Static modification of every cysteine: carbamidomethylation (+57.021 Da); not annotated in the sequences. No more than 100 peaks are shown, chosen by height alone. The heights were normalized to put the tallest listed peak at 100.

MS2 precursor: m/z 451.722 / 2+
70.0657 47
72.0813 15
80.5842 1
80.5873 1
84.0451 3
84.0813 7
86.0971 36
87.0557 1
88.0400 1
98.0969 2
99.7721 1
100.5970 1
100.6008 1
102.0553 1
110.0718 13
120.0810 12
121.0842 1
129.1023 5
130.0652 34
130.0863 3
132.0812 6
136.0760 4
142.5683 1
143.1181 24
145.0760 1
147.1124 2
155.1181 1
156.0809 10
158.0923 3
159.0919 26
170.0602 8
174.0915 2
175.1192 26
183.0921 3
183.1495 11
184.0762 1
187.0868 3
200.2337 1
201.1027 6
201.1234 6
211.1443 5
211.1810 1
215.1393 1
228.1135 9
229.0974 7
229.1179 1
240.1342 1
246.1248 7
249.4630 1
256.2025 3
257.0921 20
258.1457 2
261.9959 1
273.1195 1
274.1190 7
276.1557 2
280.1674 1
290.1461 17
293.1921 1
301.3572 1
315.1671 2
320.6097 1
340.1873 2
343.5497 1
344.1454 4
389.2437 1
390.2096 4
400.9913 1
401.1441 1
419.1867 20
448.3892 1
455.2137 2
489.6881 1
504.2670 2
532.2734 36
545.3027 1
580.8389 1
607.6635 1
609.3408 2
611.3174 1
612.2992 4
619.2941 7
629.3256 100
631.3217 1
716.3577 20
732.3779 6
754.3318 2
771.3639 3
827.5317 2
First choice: WSPLEDR (very strong)
Elemental formula: C40H59N11O13 | Protein match: Actin-related protein 2/3 complex subunit (A0A5K4F1Q8) | Residues: 109-115 | Precursor neutral mass: 901.429 Da
Fragment ions: y1 (175.1192), y2 (290.1461), y3 (419.1867), y4 (532.2734), y5 (629.3256), y5^2+ (315.1671), y6 (716.3577), b2 (274.1190), y1-NH3 (158.0923), y2-NH3 (273.1195), y5-H2O (611.3174), y5-NH3 (612.2992), a2 (246.1248), internal PL-CO (183.1495), internal PL (211.1443), internal PLE (340.1873), internal PLED (455.2137), P immonium (70.0657), E-H2O immonium (84.0451), L/I immonium (86.0971), D immonium (88.0400), E immonium (102.0553), W immonium (159.0919)

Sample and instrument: Taxon: Schistosoma mansoni. Sample conditions: material: esophageal fragment; time: adult, 45 days after mouse infection. enzyme=trypsin.